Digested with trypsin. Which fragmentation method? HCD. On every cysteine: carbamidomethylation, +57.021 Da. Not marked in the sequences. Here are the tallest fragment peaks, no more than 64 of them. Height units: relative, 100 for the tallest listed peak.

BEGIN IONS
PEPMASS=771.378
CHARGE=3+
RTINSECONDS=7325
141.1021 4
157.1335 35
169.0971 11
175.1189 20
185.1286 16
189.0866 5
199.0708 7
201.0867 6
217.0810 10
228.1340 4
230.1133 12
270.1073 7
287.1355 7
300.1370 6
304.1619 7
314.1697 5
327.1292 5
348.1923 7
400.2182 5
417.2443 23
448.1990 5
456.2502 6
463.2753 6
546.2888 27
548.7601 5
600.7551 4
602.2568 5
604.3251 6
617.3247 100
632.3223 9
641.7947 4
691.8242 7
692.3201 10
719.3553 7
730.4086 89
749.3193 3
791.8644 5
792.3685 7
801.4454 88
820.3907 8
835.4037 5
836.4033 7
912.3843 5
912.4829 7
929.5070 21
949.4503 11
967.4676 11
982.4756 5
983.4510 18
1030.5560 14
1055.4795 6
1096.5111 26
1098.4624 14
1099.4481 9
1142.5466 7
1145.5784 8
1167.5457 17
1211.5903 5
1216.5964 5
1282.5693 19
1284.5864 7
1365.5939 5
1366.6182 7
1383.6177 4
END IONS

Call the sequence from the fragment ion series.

Precursor m/z 771.378, charge 3+, neutral mass 2311.112 Da.

The y-ion series, read from the C-terminus, with a start of 19.018 (water plus a proton):
y1 175.1189: +156.1011 = R
y2 304.1619: +129.0430 = E
y3 417.2443: +113.0824 = L/I
y4 546.2888: +129.0445 = E
y5 617.3247: +71.0359 = A
y6 730.4086: +113.0839 = L/I
y7 801.4454: +71.0368 = A
y8 929.5070: +128.0616 = Q
y9 1030.5560: +101.0490 = T
y10 1145.5784: +115.0224 = D
Step from the last y ion to MH+: 1166.54 = residues not identified by this step

The b-ion series, read from the N-terminus, with a start of 1.007 (one proton):
b2 185.1286: +184.1213 = a gap that fits A + L/I (order open)
b3 348.1923: +163.0637 = Y
b5 632.3223: +284.1300 = a gap that fits F + H (order open)
b6 719.3553: +87.0330 = S
b7 820.3907: +101.0354 = T
b8 967.4676: +147.0769 = F
b9 1096.5111: +129.0435 = E
b10 1167.5457: +71.0346 = A
b11 1282.5693: +115.0236 = D
b12 1383.6177: +101.0484 = T

These singly charged ions give only part of the sequence: <gap 184.1213>Y<gap 284.1300>STFEADTQALAELER. L is written for L/I.

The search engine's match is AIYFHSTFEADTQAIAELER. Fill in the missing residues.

184.1213 = AI (calculated 184.121)
284.1300 = FH (calculated 284.127)
The whole peptide comes to 2311.112 Da, against 2311.112 measured.

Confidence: 0.99
Fragment annotation: 157.1335 -> a2; 175.1189 -> y1; 185.1286 -> b2; 189.0866 -> internal-ST; 199.0708 -> internal-DT-H2O; 201.0867 -> internal-EA; 217.0810 -> internal-DT; 230.1133 -> internal-TQ; 287.1355 -> y2-NH3; 304.1619 -> y2; 314.1697 -> internal-IAE; 348.1923 -> b3; 400.2182 -> y3-NH3; 417.2443 -> y3; 448.1990 -> internal-YFH; 456.2502 -> y8-H2O^2; 546.2888 -> y4; 548.7601 -> b9^2; 604.3251 -> a5; 617.3247 -> y5; 632.3223 -> b5; 641.7947 -> b11^2; 692.3201 -> b12^2; 719.3553 -> b6; 730.4086 -> y6; 791.8644 -> b14^2; 792.3685 -> b14^2+i; 801.4454 -> y7; 820.3907 -> b7; 912.4829 -> y8-NH3; 929.5070 -> y8; 949.4503 -> b8-H2O; 967.4676 -> b8; 1030.5560 -> y9; 1096.5111 -> b9; 1145.5784 -> y10; 1167.5457 -> b10; 1282.5693 -> b11; 1383.6177 -> b12